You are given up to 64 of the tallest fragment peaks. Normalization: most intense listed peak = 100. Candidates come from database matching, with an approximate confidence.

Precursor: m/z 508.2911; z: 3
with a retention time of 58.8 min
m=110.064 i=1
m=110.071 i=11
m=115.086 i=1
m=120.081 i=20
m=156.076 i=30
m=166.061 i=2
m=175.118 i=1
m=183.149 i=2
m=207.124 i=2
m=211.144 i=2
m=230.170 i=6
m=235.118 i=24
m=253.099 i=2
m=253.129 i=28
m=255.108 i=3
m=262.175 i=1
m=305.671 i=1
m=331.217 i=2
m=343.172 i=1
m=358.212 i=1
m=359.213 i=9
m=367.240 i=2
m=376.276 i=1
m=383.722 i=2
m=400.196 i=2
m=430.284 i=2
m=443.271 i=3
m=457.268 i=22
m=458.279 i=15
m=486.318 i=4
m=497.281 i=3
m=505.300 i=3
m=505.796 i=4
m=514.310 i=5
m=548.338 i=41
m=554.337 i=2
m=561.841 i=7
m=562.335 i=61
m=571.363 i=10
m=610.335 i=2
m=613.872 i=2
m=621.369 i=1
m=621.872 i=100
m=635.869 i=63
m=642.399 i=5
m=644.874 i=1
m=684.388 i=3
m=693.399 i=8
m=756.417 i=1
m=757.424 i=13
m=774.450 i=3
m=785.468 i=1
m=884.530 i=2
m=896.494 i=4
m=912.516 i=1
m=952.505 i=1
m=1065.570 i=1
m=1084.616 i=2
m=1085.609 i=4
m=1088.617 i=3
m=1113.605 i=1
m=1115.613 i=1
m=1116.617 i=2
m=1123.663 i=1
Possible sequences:
#1 (tmt)-EVLADRPLFPH - 0.99
Mods: a TMT 6/10/11-plex tag on the N-terminus; Chemical formula: C68[13C]4H112N17[15N]O18; Monoisotopic mass: 1521.8507 Da; Backbone bonds with an ion: 10 of 10; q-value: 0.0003; Source protein: Heterogeneous nuclear ribonucleoprotein U (Hnrnpu, Q8VEK3); Location: 413-423; Precursor neutral mass: 1521.851 Da; Termini: one end was not made by the enzyme; Order not fixed by the main ion series: none
Marked peaks:
* 110.071 = imm(H)
* 120.081 = imm(F)
* 156.076 = y1
* 183.149 = internal-PL-28
* 211.144 = internal-PL
* 230.170 = whole tag
* 235.118 = y2-18
* 253.129 = y2
* 305.671 = y5^2+
* 331.217 = a1
* 343.172 = internal-ADR
* 358.212 = internal-PLF
* 359.213 = b1
* 383.722 = y6^2+
* 400.196 = y3
* 430.284 = a2
* 457.268 = b6^2+
* 458.279 = b2
* 497.281 = b7-17^2+
* 505.796 = b7^2+
* 514.310 = internal-RPLF
* 562.335 = b8^2+
* 571.363 = b3
* 610.335 = y5
* 635.869 = b9^2+
* 642.399 = b4
* 684.388 = b10^2+
* 757.424 = b5
* 896.494 = b6-17
* 952.505 = y8
* 1065.570 = y9
* 1123.663 = b8

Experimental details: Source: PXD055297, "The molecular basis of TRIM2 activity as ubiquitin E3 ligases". Species listed for the study: Homo sapiens and Mus musculus. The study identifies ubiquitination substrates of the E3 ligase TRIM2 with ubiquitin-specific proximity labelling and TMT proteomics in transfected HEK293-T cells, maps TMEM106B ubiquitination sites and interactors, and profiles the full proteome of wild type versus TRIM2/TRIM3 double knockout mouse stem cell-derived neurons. Sample details: method: TMT isobaric labelling, high pH reversed-phase fractionation, nanoLC-MS/MS DDA; fraction: fraction 11. Enzyme: trypsin. Frag. method: HCD.